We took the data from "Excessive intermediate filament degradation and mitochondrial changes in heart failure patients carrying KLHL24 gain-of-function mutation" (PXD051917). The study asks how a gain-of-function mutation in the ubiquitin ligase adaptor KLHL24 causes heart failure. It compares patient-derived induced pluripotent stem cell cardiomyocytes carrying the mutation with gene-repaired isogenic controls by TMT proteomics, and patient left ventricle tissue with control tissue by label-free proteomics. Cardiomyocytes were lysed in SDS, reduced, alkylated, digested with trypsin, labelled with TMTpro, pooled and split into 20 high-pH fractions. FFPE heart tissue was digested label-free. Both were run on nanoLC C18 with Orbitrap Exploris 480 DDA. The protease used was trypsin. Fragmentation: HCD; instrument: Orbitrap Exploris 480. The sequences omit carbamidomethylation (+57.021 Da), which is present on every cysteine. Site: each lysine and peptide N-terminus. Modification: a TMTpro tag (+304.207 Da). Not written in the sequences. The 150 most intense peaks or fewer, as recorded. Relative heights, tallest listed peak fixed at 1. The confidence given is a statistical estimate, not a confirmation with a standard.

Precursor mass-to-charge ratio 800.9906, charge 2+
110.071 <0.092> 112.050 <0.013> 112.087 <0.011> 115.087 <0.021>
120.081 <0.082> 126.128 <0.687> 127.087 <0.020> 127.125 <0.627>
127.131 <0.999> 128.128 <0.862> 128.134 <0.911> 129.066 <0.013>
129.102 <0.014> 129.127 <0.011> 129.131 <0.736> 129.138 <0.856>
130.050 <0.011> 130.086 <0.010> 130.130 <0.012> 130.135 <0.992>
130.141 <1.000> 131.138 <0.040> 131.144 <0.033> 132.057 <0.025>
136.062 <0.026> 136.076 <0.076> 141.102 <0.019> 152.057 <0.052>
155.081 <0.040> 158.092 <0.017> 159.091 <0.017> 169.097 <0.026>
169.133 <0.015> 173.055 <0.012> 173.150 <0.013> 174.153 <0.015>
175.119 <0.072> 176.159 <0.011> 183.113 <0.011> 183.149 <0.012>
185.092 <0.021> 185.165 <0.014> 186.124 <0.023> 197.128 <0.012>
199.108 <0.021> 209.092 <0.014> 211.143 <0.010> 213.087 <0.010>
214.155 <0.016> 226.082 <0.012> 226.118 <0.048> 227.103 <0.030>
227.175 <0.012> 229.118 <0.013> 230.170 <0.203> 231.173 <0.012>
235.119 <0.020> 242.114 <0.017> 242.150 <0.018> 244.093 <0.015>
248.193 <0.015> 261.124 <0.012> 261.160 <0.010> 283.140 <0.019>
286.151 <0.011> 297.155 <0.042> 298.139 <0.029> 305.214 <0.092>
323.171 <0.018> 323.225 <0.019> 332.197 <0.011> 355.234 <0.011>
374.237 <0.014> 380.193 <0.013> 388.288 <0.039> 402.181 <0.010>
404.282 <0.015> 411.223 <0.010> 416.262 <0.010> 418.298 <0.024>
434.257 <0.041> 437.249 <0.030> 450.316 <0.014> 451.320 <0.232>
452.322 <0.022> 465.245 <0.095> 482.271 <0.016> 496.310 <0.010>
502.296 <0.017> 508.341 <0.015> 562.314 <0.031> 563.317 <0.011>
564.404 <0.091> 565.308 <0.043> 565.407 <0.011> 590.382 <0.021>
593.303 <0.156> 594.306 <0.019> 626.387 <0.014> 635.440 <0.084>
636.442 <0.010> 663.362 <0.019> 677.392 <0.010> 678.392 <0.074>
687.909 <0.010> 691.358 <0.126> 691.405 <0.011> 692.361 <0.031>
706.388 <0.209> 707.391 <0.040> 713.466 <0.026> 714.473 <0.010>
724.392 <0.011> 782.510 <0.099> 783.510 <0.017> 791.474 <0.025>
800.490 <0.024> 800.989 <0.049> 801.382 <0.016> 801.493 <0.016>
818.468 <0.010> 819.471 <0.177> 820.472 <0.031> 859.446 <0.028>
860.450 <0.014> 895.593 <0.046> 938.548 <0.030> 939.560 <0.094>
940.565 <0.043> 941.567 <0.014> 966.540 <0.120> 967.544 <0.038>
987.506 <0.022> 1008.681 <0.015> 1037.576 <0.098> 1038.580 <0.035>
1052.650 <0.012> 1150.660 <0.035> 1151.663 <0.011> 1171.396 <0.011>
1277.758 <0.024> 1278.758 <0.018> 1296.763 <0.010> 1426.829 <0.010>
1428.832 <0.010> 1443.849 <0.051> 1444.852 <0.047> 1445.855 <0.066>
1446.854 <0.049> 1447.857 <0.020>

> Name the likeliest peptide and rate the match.
CQLLFALK
Certainty: near certain
Not ruled out: none

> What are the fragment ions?
imm(F) at 120.081, reporter at 126.128, reporter at 127.125, reporter at 127.131, reporter at 128.128, reporter at 128.134, reporter at 129.127, reporter at 129.131, reporter at 129.138, reporter at 130.130, reporter at 130.135, reporter at 130.141, reporter at 131.138, reporter at 131.144, int(QL-CO) at 214.155, int(LL) at 227.175, int(QL) at 242.150, int(LF) at 261.160, whole tag at 305.214, int(LFA) at 332.197, int(QLL) at 355.234, a1 at 437.249, y1 at 451.320, y1 isotope at 452.322, b1 at 465.245, y2 at 564.404, a2 at 565.308, y2 isotope at 565.407, b2 at 593.303, b2 isotope at 594.306, y3 at 635.440, y3 isotope at 636.442, a3 at 678.392, b3 at 706.388, b3 isotope at 707.391, y4 at 782.510, y4 isotope at 783.510, a4 at 791.474, precursor++ at 800.989, precursor++ isotope at 801.493, b4 at 819.471, b4 isotope at 820.472, y5 at 895.593, a5 at 938.548, b5 at 966.540, b5 isotope at 967.544, y6 at 1008.681, b6 at 1037.576, b6 isotope at 1038.580, b7 at 1150.660, b7 isotope at 1151.663

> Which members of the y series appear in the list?
y1, y2, y3, y4, y5 and y6.

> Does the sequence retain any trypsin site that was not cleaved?
No missed cleavages.

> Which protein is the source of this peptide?
Tudor-interacting repair regulator protein (NUDT16L1, Q9BRJ7), residues 171 to 178.

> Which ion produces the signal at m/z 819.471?
Identity of m/z 819.471: b4 - the first 4 residues (CQLL), charge 1+.